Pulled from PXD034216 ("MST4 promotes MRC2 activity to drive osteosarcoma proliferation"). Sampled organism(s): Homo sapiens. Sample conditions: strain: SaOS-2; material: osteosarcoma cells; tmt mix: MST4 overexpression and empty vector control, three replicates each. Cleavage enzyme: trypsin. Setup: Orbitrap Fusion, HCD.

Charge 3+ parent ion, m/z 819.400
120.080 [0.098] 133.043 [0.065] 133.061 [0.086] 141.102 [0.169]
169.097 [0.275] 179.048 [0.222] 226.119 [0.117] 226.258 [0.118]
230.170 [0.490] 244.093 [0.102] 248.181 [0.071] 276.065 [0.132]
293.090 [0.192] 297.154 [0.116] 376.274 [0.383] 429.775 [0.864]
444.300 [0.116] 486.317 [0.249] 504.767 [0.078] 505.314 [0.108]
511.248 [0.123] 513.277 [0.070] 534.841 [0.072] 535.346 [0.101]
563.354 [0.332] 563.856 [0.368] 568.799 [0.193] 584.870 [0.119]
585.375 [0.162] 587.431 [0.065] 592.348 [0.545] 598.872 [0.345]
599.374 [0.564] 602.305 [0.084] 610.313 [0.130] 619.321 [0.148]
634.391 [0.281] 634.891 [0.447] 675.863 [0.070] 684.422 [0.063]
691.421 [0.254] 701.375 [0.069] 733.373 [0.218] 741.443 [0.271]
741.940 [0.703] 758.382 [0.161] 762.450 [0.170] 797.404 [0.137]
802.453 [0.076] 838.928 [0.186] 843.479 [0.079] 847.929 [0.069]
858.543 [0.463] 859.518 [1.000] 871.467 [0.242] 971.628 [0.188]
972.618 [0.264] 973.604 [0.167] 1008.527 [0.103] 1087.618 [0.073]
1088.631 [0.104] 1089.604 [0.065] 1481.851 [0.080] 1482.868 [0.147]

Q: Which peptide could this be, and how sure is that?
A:
  [+229.1629]-EENVGLHQTLDQTLNELNC[+57.0215] - 0.99

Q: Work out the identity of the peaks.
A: y1 (179.048); y2 (293.090); b5 (758.382); b6 (871.467); b7 (1008.527); b7 2+ (504.767); b8 2+ (568.799); b9 2+ (619.321); b10 2+ (675.863); b11 2+ (733.373); b12 2+ (797.404); b13 2+ (847.929); y2-NH3 (276.065); b9-H2O 2+ (610.313); b13-H2O 2+ (838.928); a6 (843.479); immonium C(cam) (133.043); cleaved tag (230.170)

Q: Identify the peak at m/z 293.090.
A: m/z 293.090 is y2: the last 2 residues (NC), charge 1+.

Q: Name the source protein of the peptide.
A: Tropomyosin alpha-4 chain (TPM4, P67936), residues 229 to 247.

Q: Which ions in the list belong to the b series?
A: b5, b6, b7, b8, b9, b10, b11, b12 and b13.

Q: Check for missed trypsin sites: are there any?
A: None present.